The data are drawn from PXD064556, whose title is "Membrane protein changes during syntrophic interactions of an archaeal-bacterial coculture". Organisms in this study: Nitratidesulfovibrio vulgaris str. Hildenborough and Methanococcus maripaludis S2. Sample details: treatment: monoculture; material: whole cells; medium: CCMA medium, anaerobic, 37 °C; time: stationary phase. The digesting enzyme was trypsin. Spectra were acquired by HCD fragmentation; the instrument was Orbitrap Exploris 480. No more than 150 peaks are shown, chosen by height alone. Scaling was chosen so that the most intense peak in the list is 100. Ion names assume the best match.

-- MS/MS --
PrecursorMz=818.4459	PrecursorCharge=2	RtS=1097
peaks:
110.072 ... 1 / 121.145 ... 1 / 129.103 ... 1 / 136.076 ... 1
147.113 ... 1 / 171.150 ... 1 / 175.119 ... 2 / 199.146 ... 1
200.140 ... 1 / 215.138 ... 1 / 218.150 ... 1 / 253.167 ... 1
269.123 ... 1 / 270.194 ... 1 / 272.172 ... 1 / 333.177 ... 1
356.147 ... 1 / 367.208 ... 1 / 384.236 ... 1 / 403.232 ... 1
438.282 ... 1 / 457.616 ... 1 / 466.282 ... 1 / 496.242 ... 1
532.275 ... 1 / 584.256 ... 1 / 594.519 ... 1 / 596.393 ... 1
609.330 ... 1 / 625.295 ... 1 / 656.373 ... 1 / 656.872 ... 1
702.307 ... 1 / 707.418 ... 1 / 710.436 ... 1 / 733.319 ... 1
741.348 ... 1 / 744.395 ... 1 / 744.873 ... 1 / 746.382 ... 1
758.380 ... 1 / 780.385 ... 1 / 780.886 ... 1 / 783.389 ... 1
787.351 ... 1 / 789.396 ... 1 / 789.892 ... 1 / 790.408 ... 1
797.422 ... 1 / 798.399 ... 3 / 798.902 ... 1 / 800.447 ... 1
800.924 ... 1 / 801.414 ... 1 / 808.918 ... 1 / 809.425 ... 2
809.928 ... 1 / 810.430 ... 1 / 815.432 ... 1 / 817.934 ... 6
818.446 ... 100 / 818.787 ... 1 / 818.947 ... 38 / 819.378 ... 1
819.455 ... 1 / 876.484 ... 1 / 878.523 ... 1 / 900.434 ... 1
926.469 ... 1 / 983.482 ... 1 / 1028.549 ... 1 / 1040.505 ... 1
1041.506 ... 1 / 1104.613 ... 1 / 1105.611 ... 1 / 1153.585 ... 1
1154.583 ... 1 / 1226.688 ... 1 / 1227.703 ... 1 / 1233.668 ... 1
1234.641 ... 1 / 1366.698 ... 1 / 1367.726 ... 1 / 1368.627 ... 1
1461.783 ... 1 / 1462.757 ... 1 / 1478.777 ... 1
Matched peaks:
175.119,y1 +R
403.232,y3 +VE
532.275,y4 +E
758.380,y6 +PE
926.469,y8 +PA
983.482,y9 +G
1040.505,y10 +G
1153.585,y11 +I
1366.698,y13 +NV
270.194,b2 +LR
384.236,b3 +N
596.393,b5 +VI
710.436,b7 +GG
878.523,b9 +PA
1104.613,b11 +PE
1233.668,b12 +E
1461.783,b14 +VE
741.348,y6-NH3
1234.641,y12-H2O
253.167,b2-NH3
367.208,b3-NH3
466.282,b4-NH3
818.446,p++
356.147,PEE internal
584.256,PEEVE internal
818.947,p++ isotope
819.455,p++ 2nd isotope
1041.506,y10 isotope
1105.611,b11 isotope
1154.583,y11 isotope
Call: LRNVIGGPAPEEVER
Confidence: 0.99
Molecular formula: C70H118N22O23 | Precursor mass error: +2.0 ppm | Cleavages seen: 10 of 14 | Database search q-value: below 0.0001 | Protein match: Argininosuccinate lyase (argH, O74026) | Location: 435-449 | Organism: Methanococcus maripaludis | Precursor neutral mass: 1634.877 Da